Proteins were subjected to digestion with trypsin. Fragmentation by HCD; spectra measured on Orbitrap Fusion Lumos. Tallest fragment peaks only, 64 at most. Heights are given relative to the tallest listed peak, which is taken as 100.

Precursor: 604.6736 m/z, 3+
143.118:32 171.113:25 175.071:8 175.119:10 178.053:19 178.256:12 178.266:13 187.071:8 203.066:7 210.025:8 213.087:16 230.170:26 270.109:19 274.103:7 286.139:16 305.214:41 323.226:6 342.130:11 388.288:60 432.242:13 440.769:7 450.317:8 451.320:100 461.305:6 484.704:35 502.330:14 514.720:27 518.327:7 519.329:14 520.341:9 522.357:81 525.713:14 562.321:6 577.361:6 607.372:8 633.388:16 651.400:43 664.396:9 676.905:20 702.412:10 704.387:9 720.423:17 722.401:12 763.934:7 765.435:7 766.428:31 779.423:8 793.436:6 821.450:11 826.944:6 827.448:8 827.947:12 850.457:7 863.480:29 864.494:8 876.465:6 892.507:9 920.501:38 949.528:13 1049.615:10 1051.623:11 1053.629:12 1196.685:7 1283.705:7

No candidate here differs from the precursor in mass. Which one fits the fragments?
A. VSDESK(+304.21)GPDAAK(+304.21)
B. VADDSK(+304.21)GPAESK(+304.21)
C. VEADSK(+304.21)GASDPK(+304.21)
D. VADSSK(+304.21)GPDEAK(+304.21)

D (VADSSK(+304.21)GPDEAK(+304.21)). The number of matched b and y ions is 2 for A, 7 for B, 1 for C and 15 for D.

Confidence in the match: very high
Peak assignments:
451.32,y_1
522.36,y_2
651.40,y_3
766.43,y_4
863.48,y_5
432.24,y_5++
920.50,y_6
676.91,y_7++
720.42,y_8++
763.93,y_9++
821.45,y_10++
171.11,b_2
286.14,b_3
892.51,b_6
949.53,b_7
633.39,y_3-H2O
143.12,a_2
175.07,internal-SS
187.07,internal-AD
203.07,internal-DS
213.09,internal-PD
270.11,internal-GPD
274.10,internal-ADS
342.13,internal-PDE
502.33,internal-SK(+304.21)-H2O
520.34,internal-SK(+304.21)
577.36,internal-SK(+304.21)G
607.37,internal-SSK(+304.21)
664.40,internal-SSK(+304.21)G
702.41,internal-K(+304.21)GPD
722.40,internal-DSSK(+304.21)
305.21,cleaved tag